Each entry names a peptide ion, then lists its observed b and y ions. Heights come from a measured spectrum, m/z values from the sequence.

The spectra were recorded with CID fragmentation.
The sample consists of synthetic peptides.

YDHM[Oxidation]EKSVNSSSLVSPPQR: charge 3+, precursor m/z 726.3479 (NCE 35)
[249.1452, 0.02] = y4++
[279.0975, 0.02] = b2
[292.6612, 0.01] = y5++
[303.1775, 0.01] = y2
[342.1954, 0.01] = y6++
[400.2303, 0.03] = y3
[416.1565, 0.03] = b3
[442.2534, 0.01] = y8++
[454.1844, 0.01] = b7++
[497.2831, 0.76] = y4
[503.7186, 0.03] = b8++
[529.2855, 0.02] = y10++
[560.7401, 0.04] = b9++
[563.1918, 0.03] = b4
[584.3151, 1.00] = y5
[586.3069, 0.06] = y11++
[604.2560, 0.10] = b10++
[647.7720, 0.14] = b11++
[683.3835, 0.81] = y6
[691.2881, 0.24] = b12++
[692.2344, 0.13] = b5
[743.4046, 0.02] = y14++
[747.8301, 0.33] = b13++
[796.4676, 0.20] = y7
[797.3643, 1.00] = b14++
[807.9259, 0.03] = y15++
[820.3294, 0.04] = b6
[840.8803, 0.91] = b15++
[881.4436, 0.09] = y16++
[883.4996, 0.22] = y8
[889.4067, 0.03] = b16++
[907.3615, 0.04] = b7
[937.9331, 0.02] = b17++
[949.9731, 0.03] = y17++
[970.5316, 0.11] = y9
[1006.4299, 0.07] = b8
[1007.4866, 0.03] = y18++
[1057.5636, 0.04] = y10
[1120.4728, 0.02] = b9
[1171.6066, 0.03] = y11
[1207.5048, 0.02] = b10
[1270.6750, 0.01] = y12
[1294.5369, 0.01] = b11
[1357.7070, 0.01] = y13
[1381.5688, 0.01] = b12
[1485.8020, 0.01] = y14
[1494.6530, 0.01] = b13
[1680.7534, 0.01] = b15

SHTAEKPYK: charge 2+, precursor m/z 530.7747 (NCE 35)
[199.0951, 0.03] = b4++
[225.0982, 0.87] = b2
[268.1656, 0.01] = y4++
[310.1761, 0.03] = y2
[326.1459, 0.23] = b3
[327.6639, 0.03] = b6++
[368.2054, 0.01] = y6++
[376.1903, 0.02] = b7++
[397.1830, 0.11] = b4
[407.2289, 0.26] = y3
[418.7292, 0.05] = y7++
[457.7220, 0.39] = b8++
[487.2587, 0.25] = y8++
[526.2256, 0.10] = b5
[535.3239, 0.06] = y4
[654.3206, 0.17] = b6
[664.3665, 0.17] = y5
[735.4036, 0.47] = y6
[751.3734, 0.03] = b7
[836.4512, 1.00] = y7
[914.4366, 0.16] = b8
[973.5101, 0.01] = y8

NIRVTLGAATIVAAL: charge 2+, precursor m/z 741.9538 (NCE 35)
[228.1343, 0.04] = b2
[274.1761, 0.03] = y3
[373.2445, 0.08] = y4
[377.7321, 0.01] = b7++
[384.2354, 0.03] = b3
[413.2507, 0.01] = b8++
[448.7693, 0.01] = b9++
[483.3038, 0.04] = b4
[486.3286, 0.03] = y5
[499.2931, 0.05] = b10++
[555.8351, 0.18] = b11++
[584.3515, 0.11] = b5
[587.3763, 0.09] = y6
[605.3693, 0.51] = b12++
[628.3903, 0.12] = y13++
[640.8879, 0.98] = b13++
[658.4134, 0.14] = y7
[676.4064, 1.00] = b14++
[684.9323, 0.08] = y14++
[697.4355, 0.16] = b6
[729.4505, 0.03] = y8
[754.4570, 0.02] = b7
[786.4720, 0.04] = y9
[825.4941, 0.12] = b8
[896.5312, 0.14] = b9
[899.5560, 0.05] = y10
[997.5789, 0.08] = b10
[1000.6037, 0.05] = y11
[1099.6721, 0.04] = y12
[1110.6630, 0.29] = b11
[1209.7313, 0.12] = b12
[1255.7732, 0.02] = y13
[1280.7686, 0.02] = b13
[1351.8057, 0.01] = b14
[1368.8573, 0.01] = y14

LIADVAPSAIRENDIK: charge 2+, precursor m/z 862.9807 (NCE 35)
[260.1969, 0.11] = y2
[298.2125, 0.02] = b3
[375.2238, 0.02] = y3
[413.2395, 0.06] = b4
[489.2667, 0.05] = y4
[512.3079, 0.06] = b5
[523.2855, 0.01] = y9++
[554.3297, 0.04] = b11++
[571.8118, 0.09] = y10++
[583.3450, 0.09] = b6
[607.3304, 0.08] = y11++
[618.3093, 0.02] = y5
[618.8510, 0.02] = b12++
[656.8646, 0.39] = y12++
[675.8724, 0.02] = b13++
[714.3781, 0.10] = y13++
[733.3859, 0.08] = b14++
[749.8966, 0.38] = y14++
[767.4298, 0.04] = b8
[774.4105, 0.10] = y6
[789.9279, 0.04] = b15++
[806.4387, 0.15] = y15++
[838.4669, 0.04] = b9
[887.4945, 0.04] = y7
[951.5510, 0.03] = b10
[958.5316, 0.05] = y8
[1045.5636, 0.05] = y9
[1107.6521, 0.03] = b11
[1142.6165, 1.00] = y10
[1213.6536, 0.44] = y11
[1236.6947, 0.06] = b12
[1312.7219, 0.08] = y12
[1350.7375, 0.02] = b13
[1427.7489, 0.02] = y13
[1465.7645, 0.62] = b14
[1498.7860, 0.06] = y14
[1578.8486, 0.13] = b15

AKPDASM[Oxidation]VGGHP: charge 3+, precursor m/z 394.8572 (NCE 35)
[116.0706, 0.01] = y1
[127.0684, 0.01] = y2++
[149.0997, 0.01] = b3++
[184.0899, 0.01] = y4++
[200.1394, 0.36] = b2
[233.6241, 0.13] = y5++
[242.1317, 0.01] = b5++
[253.1295, 0.02] = y2
[285.6477, 0.03] = b6++
[297.1921, 0.01] = b3
[307.1418, 0.33] = y6++
[310.1510, 0.10] = y3
[350.6578, 0.74] = y7++
[359.1654, 0.54] = b7++
[367.1725, 1.00] = y4
[386.1763, 0.14] = y8++
[408.6996, 0.25] = b8++
[412.2191, 0.04] = b4
[437.2104, 0.07] = b9++
[443.6898, 0.01] = y9++
[466.2408, 0.71] = y5
[483.2562, 0.28] = b5
[534.2505, 0.05] = b11++
[556.2637, 0.03] = y11++
[570.2882, 0.13] = b6
[613.2762, 0.05] = y6
[700.3083, 0.01] = y7
[717.3236, 0.19] = b7
[771.3454, 0.01] = y8
[816.3920, 0.01] = b8
[886.3723, 0.01] = y9